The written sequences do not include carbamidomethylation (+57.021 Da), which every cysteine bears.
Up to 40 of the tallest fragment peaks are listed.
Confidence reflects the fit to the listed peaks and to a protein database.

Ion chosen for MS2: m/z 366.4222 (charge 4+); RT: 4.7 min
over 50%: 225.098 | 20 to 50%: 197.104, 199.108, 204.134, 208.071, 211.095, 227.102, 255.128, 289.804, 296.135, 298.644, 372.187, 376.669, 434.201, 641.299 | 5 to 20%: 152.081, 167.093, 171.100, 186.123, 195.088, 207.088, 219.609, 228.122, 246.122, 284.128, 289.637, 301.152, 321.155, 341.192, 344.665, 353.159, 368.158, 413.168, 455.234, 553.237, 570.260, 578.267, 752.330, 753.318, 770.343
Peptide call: SHAGKDPEADNHGK [0.99]
PTMs: none; Molecular formula: C59H91N21O23; Calculated monoisotopic mass: 1461.6597 Da; Precursor error: +0.0 ppm; Explained intensity: 85%; Backbone bonds with an ion: 11 of 13; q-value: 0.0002; Source protein: Uncharacterized protein (RvY_16112, A0A1D1VYP7); Protein's organism: Ramazzottius varieornatus; Stretches of unproven order: K5-D6, G13-K14
Matched peaks: 225.098 is b2 | 372.187 is int(AGKD) | 289.804 is y8^3+ | 298.644 is b6^2+ | 199.108 is int(PE-28) | 197.104 is a2 | 641.299 is y6 | 434.201 is y8^2+ | 204.134 is y2 | 376.669 is y7-18^2+ | 296.135 is b3 | 227.102 is int(PE) | 289.637 is b6-18^2+ | 321.155 is y6^2+ | 770.343 is y7 | 228.122 is y4^2+ | 195.088 is int(HG) | 186.123 is y2-18 | 455.234 is y4 | 570.260 is y5 | 167.093 is int(HG-28) | 413.168 is int(DPEA) | 344.665 is y13^4+ | 553.237 is y5-17 | 219.609 is y4-17^2+ | 207.088 is b2-18 | 752.330 is y7-18 | 353.159 is b4 | 753.318 is y7-17 | 171.100 is y3^2+ | 341.192 is y3 | 301.152 is int(GKD) | 578.267 is b6-18

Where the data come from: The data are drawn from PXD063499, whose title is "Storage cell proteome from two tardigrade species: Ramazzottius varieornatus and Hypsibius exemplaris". Species in the dataset: Ramazzottius varieornatus and Hypsibius exemplaris. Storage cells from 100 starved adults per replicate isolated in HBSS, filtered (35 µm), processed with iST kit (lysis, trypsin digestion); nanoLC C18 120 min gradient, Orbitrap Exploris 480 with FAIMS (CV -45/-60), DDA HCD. Sample details: material: storage cells; treatment: starved 48 h. The sample was digested using trypsin. Tandem mass spectra were obtained on Orbitrap Exploris 480 by means of HCD fragmentation.